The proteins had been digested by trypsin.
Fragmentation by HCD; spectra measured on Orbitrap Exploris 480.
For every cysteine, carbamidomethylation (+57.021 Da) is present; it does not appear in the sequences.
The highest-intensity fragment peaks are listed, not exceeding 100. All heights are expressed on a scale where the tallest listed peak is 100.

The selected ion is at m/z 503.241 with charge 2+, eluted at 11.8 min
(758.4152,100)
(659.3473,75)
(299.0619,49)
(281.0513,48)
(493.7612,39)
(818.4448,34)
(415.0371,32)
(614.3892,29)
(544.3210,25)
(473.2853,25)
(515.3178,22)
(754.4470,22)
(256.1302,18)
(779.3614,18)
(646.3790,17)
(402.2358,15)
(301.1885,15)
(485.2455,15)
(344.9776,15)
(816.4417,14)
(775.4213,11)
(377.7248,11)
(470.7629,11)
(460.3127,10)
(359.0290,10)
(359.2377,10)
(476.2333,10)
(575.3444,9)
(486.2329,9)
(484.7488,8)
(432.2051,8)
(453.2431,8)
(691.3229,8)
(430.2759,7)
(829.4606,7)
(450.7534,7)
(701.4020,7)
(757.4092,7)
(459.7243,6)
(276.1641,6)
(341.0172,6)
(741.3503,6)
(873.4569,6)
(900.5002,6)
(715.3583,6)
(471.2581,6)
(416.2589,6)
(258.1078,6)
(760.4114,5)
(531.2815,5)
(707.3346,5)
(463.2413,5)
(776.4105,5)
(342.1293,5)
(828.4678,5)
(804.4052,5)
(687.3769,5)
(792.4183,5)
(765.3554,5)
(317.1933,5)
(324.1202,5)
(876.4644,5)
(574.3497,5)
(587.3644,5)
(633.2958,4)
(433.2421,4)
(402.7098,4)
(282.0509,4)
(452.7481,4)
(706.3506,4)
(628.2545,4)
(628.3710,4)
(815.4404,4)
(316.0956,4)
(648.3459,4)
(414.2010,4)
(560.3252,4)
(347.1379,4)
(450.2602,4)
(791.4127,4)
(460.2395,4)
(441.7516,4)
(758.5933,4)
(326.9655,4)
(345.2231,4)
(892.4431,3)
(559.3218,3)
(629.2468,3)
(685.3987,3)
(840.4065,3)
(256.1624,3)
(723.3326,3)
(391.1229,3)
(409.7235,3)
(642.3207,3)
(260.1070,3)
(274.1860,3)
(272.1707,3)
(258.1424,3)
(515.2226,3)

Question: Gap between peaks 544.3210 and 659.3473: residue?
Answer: They sit 115.0263 apart, and that matches aspartate (D) (residue mass 115.0269).

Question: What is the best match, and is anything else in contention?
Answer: SCVDNALAR, 0.99

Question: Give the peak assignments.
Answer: 359.2377 (y3), 430.2759 (y4), 544.3210 (y5), 659.3473 (y6), 758.4152 (y7), 459.7243 (y8^2+), 347.1379 (b3), 642.3207 (y6-NH3), 414.2010 (internal DNAL)
Probable co-eluting peptide: STDNLGAVAR/2 at m/z 502.26, with 345.2231 (y3), 416.2589 (y4), 473.2853 (y5), 815.4404 (y8)